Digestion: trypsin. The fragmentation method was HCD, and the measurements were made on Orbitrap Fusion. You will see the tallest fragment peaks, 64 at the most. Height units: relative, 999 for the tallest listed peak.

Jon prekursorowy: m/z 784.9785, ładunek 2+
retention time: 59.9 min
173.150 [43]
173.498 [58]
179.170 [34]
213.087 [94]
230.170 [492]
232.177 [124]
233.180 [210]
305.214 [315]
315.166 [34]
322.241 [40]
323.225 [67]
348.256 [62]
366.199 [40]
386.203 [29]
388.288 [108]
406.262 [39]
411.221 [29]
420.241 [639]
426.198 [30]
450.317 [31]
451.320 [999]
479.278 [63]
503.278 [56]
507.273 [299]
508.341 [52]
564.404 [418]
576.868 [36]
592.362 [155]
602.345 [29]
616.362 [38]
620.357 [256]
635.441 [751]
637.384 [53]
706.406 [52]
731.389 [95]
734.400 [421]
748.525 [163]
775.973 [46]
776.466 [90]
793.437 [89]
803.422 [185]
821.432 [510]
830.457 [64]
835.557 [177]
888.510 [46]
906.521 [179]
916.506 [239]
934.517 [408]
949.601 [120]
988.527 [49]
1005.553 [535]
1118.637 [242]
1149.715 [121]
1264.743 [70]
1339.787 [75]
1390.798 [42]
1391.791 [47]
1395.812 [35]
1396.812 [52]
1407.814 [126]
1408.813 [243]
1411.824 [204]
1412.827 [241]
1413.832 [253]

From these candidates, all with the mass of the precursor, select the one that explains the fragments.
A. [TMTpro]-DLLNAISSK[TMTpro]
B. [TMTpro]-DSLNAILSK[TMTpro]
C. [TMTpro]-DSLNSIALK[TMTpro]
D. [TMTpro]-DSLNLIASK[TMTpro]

Result: C, [TMTpro]-DSLNSIALK[TMTpro].

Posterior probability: 99%
Ion assignments: 451.32 is y1; 564.40 is y2; 635.44 is y3; 748.53 is y4; 835.56 is y5; 949.60 is y6; 1149.72 is y8; 420.24 is b1; 507.27 is b2; 620.36 is b3; 734.40 is b4; 821.43 is b5; 934.52 is b6; 1005.55 is b7; 1118.64 is b8; 602.35 is b3-H2O; 803.42 is b5-H2O; 916.51 is b6-H2O; 988.53 is b7-NH3; 479.28 is a2; 592.36 is a3; 706.41 is a4; 793.44 is a5; 906.52 is a6; 775.97 is precursor-H2O++; 776.47 is precursor-NH3++; 315.17 is int(SLN); 386.20 is int(NSIA); 305.21 is whole tag